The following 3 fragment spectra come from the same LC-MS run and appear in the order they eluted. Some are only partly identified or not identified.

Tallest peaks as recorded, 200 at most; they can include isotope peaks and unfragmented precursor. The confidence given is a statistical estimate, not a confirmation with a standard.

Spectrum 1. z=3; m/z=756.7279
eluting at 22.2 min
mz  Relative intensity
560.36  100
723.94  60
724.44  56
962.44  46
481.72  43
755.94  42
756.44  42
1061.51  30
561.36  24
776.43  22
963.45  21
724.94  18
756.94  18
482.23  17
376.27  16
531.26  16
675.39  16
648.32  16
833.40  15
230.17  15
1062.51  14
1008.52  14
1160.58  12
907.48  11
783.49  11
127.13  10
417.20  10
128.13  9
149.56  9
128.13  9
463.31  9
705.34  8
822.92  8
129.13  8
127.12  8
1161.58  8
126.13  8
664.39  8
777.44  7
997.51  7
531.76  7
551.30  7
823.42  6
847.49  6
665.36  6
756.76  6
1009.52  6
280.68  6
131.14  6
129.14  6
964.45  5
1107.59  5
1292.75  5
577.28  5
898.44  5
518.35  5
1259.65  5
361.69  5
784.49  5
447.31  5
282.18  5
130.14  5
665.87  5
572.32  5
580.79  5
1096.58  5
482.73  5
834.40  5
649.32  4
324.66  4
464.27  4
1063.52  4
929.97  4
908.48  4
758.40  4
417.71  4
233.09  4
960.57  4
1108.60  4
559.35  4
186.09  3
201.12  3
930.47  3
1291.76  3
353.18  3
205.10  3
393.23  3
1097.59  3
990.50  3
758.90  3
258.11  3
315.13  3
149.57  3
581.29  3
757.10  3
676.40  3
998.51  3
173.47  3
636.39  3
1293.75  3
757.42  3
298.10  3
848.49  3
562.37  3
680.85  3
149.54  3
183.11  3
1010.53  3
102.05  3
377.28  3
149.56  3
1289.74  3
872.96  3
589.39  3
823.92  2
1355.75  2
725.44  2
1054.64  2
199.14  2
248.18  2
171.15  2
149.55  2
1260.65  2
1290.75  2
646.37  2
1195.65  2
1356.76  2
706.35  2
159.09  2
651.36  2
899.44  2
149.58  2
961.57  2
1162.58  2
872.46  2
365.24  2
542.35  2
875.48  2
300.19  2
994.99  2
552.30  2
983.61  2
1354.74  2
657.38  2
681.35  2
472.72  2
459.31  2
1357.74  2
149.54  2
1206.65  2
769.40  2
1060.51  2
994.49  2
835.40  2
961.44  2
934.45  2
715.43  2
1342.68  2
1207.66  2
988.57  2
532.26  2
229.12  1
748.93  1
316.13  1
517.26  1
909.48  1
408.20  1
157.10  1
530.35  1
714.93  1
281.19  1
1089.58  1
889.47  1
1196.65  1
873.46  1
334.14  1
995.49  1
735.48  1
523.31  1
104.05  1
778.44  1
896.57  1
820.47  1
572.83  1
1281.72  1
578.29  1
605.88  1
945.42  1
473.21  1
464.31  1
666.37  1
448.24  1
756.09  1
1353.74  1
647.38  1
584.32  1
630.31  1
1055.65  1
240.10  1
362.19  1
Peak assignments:
y1 +K(tmt) 376.27
y2 +S 463.31
y3 +P 560.36
y3++ 280.68
y4 +D 675.39
y5 +T 776.43
y6 +M 907.48
y7 +T 1008.52
y8 +V 1107.59
y9 +V 1206.65
b2 +(tmt)-AM(ox) 448.24
b3 +E 577.28
b4 +A 648.32
b5 +G 705.34
b6 +Q 833.40
b7 +E 962.44
b8 +V 1061.51
b9 +V 1160.58
b10 +V 1259.65
y3-H2O 542.35
y4-H2O 657.38
y7-H2O 990.50
y8-H2O 1089.58
b4-CH4SO 584.32
b4-H2O 630.31
b6-CH4SO 769.40
b7-CH4SO 898.44
b7-NH3 945.42
b8-CH4SO 997.51
b9-CH4SO 1096.58
b10-CH4SO 1195.65
b11-H2O 1342.68
a7 934.45
internal VV-CO 171.15
internal VT-H2O 183.11
internal GQ 186.09
internal VV 199.14
internal VT 201.12
internal TM-CO 205.10
internal EV 229.12
internal TM 233.09
internal QE-H2O 240.10
internal QE 258.11
internal VVT-H2O 282.18
internal VVT 300.19
internal GQE 315.13
internal TMT-H2O 316.13
internal TMT 334.14
imm E 102.05
imm M 104.05
intact tag 230.17
reporter ion 126.13
reporter ion 127.12
reporter ion 127.13
reporter ion 128.13
reporter ion 128.13
reporter ion 129.13
reporter ion 129.14
reporter ion 130.14
reporter ion 131.14
y3++ 13C 281.19
y1 13C 377.28
y2 13C 464.31
y3 13C 561.36
y3 13C2 562.37
b3 13C 578.29
b4 13C 649.32
y4 13C 676.40
b5 13C 706.35
y5 13C 777.44
y5 13C2 778.44
b6 13C 834.40
b6 13C2 835.40
b7-CH4SO 13C 899.44
y6 13C 908.48
y6 13C2 909.48
b7 13C 963.45
b7 13C2 964.45
b8-CH4SO 13C 998.51
y7 13C 1009.52
y7 13C2 1010.53
b8 13C 1062.51
b8 13C2 1063.52
b9-CH4SO 13C 1097.59
y8 13C 1108.60
b9 13C 1161.58
b9 13C2 1162.58
b10-CH4SO 13C 1196.65
y9 13C 1207.66
b10 13C 1260.65
Leading candidate: (tmt)-AM(ox)EAGQEVVVTMTDPSK(tmt) with an M+1 precursor (99%)

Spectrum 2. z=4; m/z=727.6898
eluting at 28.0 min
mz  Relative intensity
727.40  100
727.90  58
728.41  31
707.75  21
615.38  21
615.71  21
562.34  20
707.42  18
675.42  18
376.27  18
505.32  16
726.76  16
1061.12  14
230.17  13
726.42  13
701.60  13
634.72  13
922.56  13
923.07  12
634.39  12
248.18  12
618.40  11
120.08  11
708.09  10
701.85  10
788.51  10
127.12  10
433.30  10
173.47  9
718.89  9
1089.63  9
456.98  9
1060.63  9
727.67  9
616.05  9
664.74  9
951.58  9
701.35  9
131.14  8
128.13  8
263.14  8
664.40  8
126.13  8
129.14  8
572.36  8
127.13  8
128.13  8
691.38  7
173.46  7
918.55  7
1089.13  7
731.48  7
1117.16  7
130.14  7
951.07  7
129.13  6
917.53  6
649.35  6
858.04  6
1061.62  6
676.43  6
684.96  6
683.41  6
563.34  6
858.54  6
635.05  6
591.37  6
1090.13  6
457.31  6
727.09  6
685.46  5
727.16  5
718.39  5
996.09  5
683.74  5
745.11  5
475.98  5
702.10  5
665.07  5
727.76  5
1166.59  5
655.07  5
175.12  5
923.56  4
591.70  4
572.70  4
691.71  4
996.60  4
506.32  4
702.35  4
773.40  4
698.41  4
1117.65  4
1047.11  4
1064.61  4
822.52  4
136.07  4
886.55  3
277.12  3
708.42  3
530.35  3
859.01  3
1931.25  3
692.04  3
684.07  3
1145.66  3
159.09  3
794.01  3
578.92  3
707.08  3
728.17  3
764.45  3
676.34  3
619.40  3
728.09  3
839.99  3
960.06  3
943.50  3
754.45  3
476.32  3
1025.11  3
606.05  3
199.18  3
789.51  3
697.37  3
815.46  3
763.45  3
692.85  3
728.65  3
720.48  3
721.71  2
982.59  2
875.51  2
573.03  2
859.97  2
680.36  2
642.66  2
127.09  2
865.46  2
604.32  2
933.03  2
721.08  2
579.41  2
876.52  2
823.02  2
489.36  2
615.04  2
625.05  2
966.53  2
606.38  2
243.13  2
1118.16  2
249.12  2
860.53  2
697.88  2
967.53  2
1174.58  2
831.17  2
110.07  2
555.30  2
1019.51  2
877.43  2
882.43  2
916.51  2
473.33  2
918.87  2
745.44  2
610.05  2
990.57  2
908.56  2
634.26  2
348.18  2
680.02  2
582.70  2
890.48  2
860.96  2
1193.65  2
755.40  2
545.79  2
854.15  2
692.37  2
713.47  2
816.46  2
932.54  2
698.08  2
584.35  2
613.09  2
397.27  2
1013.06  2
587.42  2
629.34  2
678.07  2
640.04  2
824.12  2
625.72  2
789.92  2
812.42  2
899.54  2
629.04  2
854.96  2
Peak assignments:
y1 +K(tmt) 376.27
y2 +E(cam) 562.34
y3 +I 675.42
y4 +L 788.51
y6 +FE 1064.61
y7 +E 1193.65
b1 +(tmt)-K(tmt) 587.42
b4++ +VLK(tmt) 578.92
b6++ +PD 684.96
b6+++ 456.98
b7++ +A 720.48
b8++ +F 794.01
b9++ +Q 858.04
b9+++ 572.36
b10++ +E 922.56
b10+++ 615.38
b11++ +F 996.09
b11+++ 664.40
b12++ +E 1060.63
b12+++ 707.42
b13++ +L 1117.16
b13+++ 745.11
y5-H2O 899.54
imm F 120.08
intact tag 230.17
reporter ion 126.13
reporter ion 127.12
reporter ion 127.13
reporter ion 128.13
reporter ion 128.13
reporter ion 129.13
reporter ion 129.14
reporter ion 130.14
reporter ion 131.14
b6+++ 13C 457.31
y2 13C 563.34
b9+++ 13C 572.70
b9+++ 13C2 573.03
b4++ 13C 579.41
b10+++ 13C 615.71
b10+++ 13C2 616.05
b11+++ 13C 664.74
b11+++ 13C2 665.07
y3 13C 676.43
b6++ 13C 685.46
b12+++ 13C 707.75
b12+++ 13C2 708.09
b12+++ 13C3 708.42
b13+++ 13C 745.44
y4 13C 789.51
b9++ 13C 858.54
b10++ 13C 923.07
b11++ 13C 996.60
b12++ 13C 1061.12
b12++ 13C2 1061.62
Leading candidate: (tmt)-K(tmt)VLK(tmt)PDAFQEFELIE(cam)K(tmt) (60%); else (tmt)-K(tmt)VLK(tmt)PDAFQEFE(cam)LIEK(tmt) (15%); else anything else (25%)

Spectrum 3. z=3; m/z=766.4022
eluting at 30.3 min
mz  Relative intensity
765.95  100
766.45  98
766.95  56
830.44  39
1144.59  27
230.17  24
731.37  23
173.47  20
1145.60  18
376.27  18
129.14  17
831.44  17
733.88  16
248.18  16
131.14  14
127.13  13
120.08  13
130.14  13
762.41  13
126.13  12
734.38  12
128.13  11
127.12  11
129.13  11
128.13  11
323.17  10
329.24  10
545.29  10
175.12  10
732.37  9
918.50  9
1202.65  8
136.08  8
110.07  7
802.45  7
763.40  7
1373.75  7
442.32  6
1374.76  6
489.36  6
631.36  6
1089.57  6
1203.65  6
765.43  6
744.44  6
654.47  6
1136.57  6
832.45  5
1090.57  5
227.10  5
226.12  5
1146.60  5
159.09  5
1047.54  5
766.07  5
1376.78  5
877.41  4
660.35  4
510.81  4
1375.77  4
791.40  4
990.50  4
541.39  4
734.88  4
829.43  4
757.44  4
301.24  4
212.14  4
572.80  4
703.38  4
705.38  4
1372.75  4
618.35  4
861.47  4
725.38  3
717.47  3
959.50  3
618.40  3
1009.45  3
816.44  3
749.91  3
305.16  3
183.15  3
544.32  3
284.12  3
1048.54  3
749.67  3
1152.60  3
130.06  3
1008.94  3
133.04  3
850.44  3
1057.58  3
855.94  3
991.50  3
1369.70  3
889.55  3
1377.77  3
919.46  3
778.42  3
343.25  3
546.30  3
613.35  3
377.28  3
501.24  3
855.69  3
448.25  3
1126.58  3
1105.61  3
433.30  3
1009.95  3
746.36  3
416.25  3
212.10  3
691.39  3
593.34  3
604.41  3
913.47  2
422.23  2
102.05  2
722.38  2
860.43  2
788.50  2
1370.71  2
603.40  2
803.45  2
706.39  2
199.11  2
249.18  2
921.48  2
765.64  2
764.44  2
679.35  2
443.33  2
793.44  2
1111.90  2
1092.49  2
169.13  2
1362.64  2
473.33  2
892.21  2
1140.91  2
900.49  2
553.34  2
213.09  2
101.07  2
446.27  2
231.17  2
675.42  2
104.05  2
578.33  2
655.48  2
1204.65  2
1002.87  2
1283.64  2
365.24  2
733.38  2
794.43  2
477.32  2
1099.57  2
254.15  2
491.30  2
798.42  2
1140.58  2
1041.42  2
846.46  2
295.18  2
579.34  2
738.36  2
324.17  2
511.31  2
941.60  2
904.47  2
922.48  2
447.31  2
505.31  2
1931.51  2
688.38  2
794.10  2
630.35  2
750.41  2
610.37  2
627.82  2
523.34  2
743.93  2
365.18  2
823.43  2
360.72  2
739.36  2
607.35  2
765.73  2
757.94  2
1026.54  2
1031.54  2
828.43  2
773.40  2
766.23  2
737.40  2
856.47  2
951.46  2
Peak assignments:
y1 +R 175.12
y4 +SVS 448.25
y6 +GI 618.35
y7 +S 705.38
y8 +G 762.41
y9 +V 861.47
y10 +G 918.50
y11 +E 1047.54
y12 +P 1144.59
y12++ 572.80
y14 +PQ 1369.70
y15++ +P 733.88
b1 +(tmt)-W 416.25
b2 +E 545.29
b3 +W 731.37
b4 +V 830.44
b7 +PPQ 1152.60
y9-H2O++ 422.23
y10-H2O 900.49
y12-H2O 1126.58
y13-H2O++ 627.82
y15-NH3++ 725.38
a3 703.38
a4 802.45
precursor+++ 766.07
internal PEG 284.12
internal PPQ 323.17
imm Q 101.07
imm E 102.05
imm W 159.09
intact tag 230.17
reporter ion 126.13
reporter ion 127.12
reporter ion 127.13
reporter ion 128.13
reporter ion 128.13
reporter ion 129.13
reporter ion 129.14
reporter ion 130.14
reporter ion 131.14
intact tag 13C 231.17
internal PPQ 13C 324.17
b2 13C 546.30
b3 13C 732.37
b3 13C2 733.38
y15++ 13C 734.38
y15++ 13C2 734.88
a4 13C 803.45
b4 13C 831.44
b4 13C2 832.45
y11 13C 1048.54
y12 13C 1145.60
y12 13C2 1146.60
y14 13C 1370.71
Leading candidate: (tmt)-WEWVPPQPEGVGSGISVSR with an M+1 precursor (99%)

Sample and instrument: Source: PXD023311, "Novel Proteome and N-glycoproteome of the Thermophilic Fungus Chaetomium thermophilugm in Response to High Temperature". Sample origin: Thermochaetoides thermophila. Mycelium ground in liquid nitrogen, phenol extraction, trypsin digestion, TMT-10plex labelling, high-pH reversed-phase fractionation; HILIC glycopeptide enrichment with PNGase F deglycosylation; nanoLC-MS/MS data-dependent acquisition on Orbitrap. Conditions of this sample: strain: CGMCC 3.17990; material: mycelium; medium: CCM medium; time: 3 days growth; temperature: 30, 50 and 55 °C mixed in one TMT set; fraction: 9. The enzyme used for digestion was trypsin. The spectra come from Q Exactive Plus, and fragmentation was by HCD.